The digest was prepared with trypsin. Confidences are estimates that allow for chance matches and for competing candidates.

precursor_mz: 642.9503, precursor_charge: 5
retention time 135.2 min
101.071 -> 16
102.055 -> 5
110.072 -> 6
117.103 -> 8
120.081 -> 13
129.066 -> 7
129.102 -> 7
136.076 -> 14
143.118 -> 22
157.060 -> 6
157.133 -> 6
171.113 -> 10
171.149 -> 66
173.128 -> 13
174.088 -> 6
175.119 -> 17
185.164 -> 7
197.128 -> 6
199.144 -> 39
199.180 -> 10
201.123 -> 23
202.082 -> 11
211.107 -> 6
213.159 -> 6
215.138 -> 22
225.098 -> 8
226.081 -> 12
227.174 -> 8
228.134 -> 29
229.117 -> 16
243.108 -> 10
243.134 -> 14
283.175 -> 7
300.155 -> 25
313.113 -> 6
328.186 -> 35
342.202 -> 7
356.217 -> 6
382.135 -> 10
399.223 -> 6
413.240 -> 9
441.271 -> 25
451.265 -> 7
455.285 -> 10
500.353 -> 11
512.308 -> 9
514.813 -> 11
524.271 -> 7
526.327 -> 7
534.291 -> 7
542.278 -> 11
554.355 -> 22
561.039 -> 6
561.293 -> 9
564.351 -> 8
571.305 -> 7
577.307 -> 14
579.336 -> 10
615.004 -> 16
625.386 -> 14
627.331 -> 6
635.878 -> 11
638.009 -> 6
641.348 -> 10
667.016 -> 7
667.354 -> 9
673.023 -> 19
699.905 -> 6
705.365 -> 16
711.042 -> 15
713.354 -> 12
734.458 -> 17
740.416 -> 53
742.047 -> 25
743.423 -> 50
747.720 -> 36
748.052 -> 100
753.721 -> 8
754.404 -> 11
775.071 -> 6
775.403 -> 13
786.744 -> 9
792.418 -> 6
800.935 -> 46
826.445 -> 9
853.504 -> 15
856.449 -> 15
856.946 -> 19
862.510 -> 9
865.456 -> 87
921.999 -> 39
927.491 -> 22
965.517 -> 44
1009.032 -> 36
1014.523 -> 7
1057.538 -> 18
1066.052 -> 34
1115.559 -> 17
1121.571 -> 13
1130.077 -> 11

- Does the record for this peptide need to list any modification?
  Negative.

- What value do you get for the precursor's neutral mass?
  Neutral mass = 5 × (m/z − 1.00728) = 3209.715 Da.

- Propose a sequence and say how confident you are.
  VVELLADIVQNSSLEDSQIEKERDVILR
Reliability: 99%
Close rivals: none close

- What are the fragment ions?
  Q immonium = 101.071, E immonium = 102.055, a2 = 171.149, internal-SL-CO = 173.128, internal-NS-CO = 174.088, y1 = 175.119, internal-IV-CO = 185.164, b2 = 199.144, internal-LL-CO = 199.180, internal-SL = 201.123, internal-NS = 202.082, internal-VE-H2O = 211.107, internal-IV = 213.159, internal-EL-CO = 215.138, internal-LL = 227.174, internal-VQ = 228.134, internal-VE = 229.117, internal-QN = 243.108, internal-EL = 243.134, internal-LAD = 300.155, b3 = 328.186, internal-VEL = 342.202, internal-ELL = 356.217, internal-ADIV = 399.223, internal-LLAD = 413.240, b4 = 441.271, internal-VELL = 455.285, y4 = 500.353, y8++ = 514.813, y13+++ = 534.291, b5 = 554.355, y14+++ = 577.307, y9++ = 579.336, y15+++ = 615.004, b6 = 625.386, y10++ = 635.878, y17+++ = 673.023, y11++ = 699.905, y18+++ = 711.042, b7 = 740.416, y12++ = 743.423, y19+++ = 753.721, y20+++ = 786.744, y13-NH3++ = 792.418, y13++ = 800.935, b8 = 853.504, y14-H2O++ = 856.449, y14-NH3++ = 856.946, y14++ = 865.456, y15++ = 921.999, y16++ = 965.517, y17++ = 1009.032, y18-NH3++ = 1057.538, y18++ = 1066.052, y19-NH3++ = 1121.571, y19++ = 1130.077

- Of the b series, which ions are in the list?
  b2, b3, b4, b5, b6, b7 and b8.

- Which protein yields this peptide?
  Cytochrome b-c1 complex subunit 1, mitochondrial (Uqcrc1, Q9CZ13), residues 143 to 170.

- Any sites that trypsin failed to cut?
  The number of missed sites is 2: after K21 and R23.